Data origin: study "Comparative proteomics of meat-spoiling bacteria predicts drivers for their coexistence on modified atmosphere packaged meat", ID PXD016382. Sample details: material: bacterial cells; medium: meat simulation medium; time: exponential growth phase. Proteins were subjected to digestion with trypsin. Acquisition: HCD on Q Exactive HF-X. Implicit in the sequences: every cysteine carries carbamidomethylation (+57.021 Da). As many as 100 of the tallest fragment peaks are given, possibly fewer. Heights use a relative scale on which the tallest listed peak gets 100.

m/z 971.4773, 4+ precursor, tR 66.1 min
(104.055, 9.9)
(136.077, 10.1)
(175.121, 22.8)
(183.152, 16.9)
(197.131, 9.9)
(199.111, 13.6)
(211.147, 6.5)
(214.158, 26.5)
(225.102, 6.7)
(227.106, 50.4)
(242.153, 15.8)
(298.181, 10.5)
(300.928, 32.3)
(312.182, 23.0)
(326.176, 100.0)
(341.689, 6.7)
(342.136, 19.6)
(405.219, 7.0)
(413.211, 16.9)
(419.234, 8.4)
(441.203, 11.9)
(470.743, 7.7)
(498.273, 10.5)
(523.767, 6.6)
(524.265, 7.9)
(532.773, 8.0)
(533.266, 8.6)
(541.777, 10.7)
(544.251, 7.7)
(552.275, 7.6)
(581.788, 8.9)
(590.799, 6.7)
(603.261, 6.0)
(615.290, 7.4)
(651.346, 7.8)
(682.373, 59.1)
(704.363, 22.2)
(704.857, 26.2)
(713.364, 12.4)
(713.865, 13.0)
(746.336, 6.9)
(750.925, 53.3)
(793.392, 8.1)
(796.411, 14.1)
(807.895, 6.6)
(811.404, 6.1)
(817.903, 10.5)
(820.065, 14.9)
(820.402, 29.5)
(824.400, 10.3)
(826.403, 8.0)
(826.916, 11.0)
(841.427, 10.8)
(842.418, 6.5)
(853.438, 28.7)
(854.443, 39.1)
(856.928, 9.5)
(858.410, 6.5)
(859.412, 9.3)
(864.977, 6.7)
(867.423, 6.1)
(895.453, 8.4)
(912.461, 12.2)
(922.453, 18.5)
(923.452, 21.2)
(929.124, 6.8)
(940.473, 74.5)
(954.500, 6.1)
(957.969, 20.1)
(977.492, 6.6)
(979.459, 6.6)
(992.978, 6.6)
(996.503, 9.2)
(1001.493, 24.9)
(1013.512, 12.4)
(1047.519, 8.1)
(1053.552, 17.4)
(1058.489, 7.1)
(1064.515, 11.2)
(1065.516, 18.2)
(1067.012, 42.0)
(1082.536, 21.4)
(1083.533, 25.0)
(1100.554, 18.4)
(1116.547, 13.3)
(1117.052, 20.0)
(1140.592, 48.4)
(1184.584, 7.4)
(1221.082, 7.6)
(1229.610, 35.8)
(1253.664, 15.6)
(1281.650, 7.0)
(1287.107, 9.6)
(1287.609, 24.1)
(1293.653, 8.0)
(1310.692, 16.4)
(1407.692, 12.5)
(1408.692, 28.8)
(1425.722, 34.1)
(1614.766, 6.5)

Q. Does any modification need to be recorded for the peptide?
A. Negative.

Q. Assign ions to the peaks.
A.
175.121,y1 +R
312.182,y2 +H
682.373,y6
341.689,y6^2
796.411,y7 +N
853.438,y8 +G
940.473,y9 +S
470.743,y9^2
1053.552,y10 +I
1140.592,y11 +S
1253.664,y12 +L
856.928,y16^2
922.453,y17^2 +M
957.969,y18^2 +A
1001.493,y19^2 +S
1067.012,y20^2 +M
1116.547,y21^2 +V
1229.610,y23^2 +PE
820.065,y23^3
1287.107,y24^2 +D
858.410,y24^3
242.153,b2 +QL
405.219,b3 +Y
841.427,b7
912.461,b8 +A
1013.512,b9 +T
1100.554,b10 +S
1310.692,b12 +PI
1425.722,b13 +D
713.364,b13^2
826.403,b15^2 +PE
923.452,y9-NH3
992.978,y19-NH3^2
1058.489,y20-NH3^2
1221.082,y23-NH3^2
824.400,b7-NH3
895.453,b8-NH3
996.503,b9-NH3
1082.536,b10-H2O
1083.533,b10-NH3
541.777,b10-H2O^2
590.799,b11-NH3^2
1293.653,b12-NH3
1407.692,b13-H2O
1408.692,b13-NH3
704.363,b13-H2O^2
704.857,b13-NH3^2
817.903,b15-NH3^2
867.423,b16-NH3^2
214.158,a2
183.152,int PI-CO
199.111,int PE-CO
211.147,int PI
227.106,int PE
298.181,int SPI
326.176,int PID
342.136,int DPE
413.211,int SPID
441.203,int DPEV
544.251,int PEVMS
552.275,int PIDPE
615.290,int PEVMSA
651.346,int PIDPEV
104.055,imm M
136.077,imm Y
713.865,b13^2 iso1
820.402,y23^3 iso1
1117.052,y21^2 iso1
1287.609,y24^2 iso1

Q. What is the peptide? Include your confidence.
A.
  QLYIDHAATSPIDPEVMSAMVDNMLSISGNPSSVHR (0.99)